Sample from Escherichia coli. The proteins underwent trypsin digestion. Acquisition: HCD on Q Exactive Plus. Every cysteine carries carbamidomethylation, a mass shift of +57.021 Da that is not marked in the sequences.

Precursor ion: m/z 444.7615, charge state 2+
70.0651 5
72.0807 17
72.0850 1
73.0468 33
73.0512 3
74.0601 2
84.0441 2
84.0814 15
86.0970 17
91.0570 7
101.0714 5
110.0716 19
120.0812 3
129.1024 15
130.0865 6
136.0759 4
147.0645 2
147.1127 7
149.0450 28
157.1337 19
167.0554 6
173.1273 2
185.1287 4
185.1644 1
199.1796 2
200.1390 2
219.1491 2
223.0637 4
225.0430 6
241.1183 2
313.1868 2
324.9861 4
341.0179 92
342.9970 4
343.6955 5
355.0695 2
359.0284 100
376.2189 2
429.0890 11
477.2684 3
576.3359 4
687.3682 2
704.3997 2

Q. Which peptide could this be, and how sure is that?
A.
  AIQVTTGAK, 99%

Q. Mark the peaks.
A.
72.0807 → V immonium
74.0601 → T immonium
84.0441 → Q-NH3 immonium
84.0814 → K-NH3 immonium
86.0970 → L/I immonium
101.0714 → Q immonium
129.1024 → y1-H2O
130.0865 → y1-NH3
147.1127 → y1
157.1337 → a2
185.1287 → b2
200.1390 → y2-H2O
313.1868 → b3
343.6955 → y7-H2O++
376.2189 → y4
477.2684 → y5
576.3359 → y6
687.3682 → y7-NH3
704.3997 → y7

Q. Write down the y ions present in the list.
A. y1, y4, y5, y6 and y7.

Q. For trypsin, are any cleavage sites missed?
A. No site was missed.

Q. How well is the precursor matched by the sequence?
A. That is an error of +0.9 ppm, since the calculated m/z is 444.7611.